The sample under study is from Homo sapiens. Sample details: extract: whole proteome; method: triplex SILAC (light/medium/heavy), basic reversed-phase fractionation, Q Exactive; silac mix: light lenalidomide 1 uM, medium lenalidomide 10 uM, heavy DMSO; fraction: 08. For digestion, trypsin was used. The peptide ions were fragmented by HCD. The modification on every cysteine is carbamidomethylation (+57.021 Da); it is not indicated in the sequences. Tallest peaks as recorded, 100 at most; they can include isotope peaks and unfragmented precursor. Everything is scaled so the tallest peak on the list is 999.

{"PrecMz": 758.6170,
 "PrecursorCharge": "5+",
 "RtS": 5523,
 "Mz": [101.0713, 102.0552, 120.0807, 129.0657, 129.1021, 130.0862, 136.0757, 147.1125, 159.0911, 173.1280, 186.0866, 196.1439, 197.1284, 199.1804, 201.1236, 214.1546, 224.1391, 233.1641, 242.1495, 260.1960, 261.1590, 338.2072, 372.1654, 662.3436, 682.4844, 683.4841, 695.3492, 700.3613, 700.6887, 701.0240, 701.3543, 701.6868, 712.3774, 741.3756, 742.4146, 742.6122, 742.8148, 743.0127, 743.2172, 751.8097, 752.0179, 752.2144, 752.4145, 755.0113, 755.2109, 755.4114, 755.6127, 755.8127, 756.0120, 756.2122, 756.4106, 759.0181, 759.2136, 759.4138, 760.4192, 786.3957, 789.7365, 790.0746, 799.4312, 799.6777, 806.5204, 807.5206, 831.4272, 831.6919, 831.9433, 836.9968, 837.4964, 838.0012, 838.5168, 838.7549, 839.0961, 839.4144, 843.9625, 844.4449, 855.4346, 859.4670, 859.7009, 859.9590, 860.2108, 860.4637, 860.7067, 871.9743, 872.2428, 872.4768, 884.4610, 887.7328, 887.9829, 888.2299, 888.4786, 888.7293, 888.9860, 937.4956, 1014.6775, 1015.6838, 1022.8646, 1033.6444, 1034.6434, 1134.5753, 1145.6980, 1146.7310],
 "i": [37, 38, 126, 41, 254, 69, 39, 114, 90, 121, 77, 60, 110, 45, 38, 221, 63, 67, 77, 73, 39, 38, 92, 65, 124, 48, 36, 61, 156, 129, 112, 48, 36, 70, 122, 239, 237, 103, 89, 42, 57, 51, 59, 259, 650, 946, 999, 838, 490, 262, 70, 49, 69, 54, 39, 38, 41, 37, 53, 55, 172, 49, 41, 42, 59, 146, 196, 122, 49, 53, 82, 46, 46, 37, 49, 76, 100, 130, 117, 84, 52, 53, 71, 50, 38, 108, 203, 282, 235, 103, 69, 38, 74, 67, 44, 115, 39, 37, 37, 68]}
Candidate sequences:
#1 QIILEKEETEELKRFDDPGLM(ox)LMGFKPLVLLK, 80%
#2 QIILEKEETEELKRFDDPGLMLM(ox)GFKPLVLLK, 5%
Protein's organism: Homo sapiens
Precursor neutral mass: 3788.049 Da
Peak assignments (best match): 101.0713 a1+, 102.0552 Imm-E, 120.0807 Imm-F, 129.1021 y1-H2O+, 130.0862 y1-NH3+, 147.1125 y1+, 214.1546 a2+, 224.1391 b2-H2O+, 242.1495 b2+, 260.1960 y2+, 338.2072 b3-NH3+, 682.4844 y6+, 683.4841 y6+ iso1, 755.0113 precursor-H2O^5, 755.2109 precursor-NH3^5, 755.4114 precursor-NH3^5 iso1, 755.6127 precursor-NH3^5 iso2, 755.8127 precursor-NH3^5 iso3, 836.9968 y15++, 837.4964 y15++ iso1, 838.0012 y15++ iso2, 1014.6775 y9+, 1015.6838 y9+ iso1